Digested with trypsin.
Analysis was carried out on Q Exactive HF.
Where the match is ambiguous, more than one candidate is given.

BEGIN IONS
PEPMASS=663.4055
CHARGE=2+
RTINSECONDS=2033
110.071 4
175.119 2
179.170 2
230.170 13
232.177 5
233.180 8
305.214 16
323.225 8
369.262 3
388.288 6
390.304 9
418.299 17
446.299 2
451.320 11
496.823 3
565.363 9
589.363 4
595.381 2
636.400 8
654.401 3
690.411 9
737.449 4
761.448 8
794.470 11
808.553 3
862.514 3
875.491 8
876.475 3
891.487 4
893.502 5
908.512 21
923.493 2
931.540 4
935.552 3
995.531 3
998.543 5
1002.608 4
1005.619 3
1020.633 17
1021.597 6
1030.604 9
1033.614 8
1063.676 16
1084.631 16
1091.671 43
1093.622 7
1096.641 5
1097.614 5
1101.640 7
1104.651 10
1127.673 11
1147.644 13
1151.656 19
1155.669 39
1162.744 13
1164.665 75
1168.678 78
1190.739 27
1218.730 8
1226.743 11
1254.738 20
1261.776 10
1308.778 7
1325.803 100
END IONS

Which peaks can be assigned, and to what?
305.214 (tag ion), 390.304 (a1), 418.299 (b1), 451.320 (y1), 565.363 (y2), 589.363 (b3), 636.400 (y3), 654.401 (precursor-H2O++), 690.411 (b4), 737.449 (y4), 761.448 (b5), 794.470 (y5), 875.491 (b6), 891.487 (y6-NH3), 908.512 (y6), 1325.803 (precursor)

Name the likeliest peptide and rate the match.
(+304.21)-INGTANK(+304.21)
Match probability: 99%

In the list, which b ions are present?
b1, b3, b4, b5 and b6.

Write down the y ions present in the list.
y1, y2, y3, y4, y5 and y6.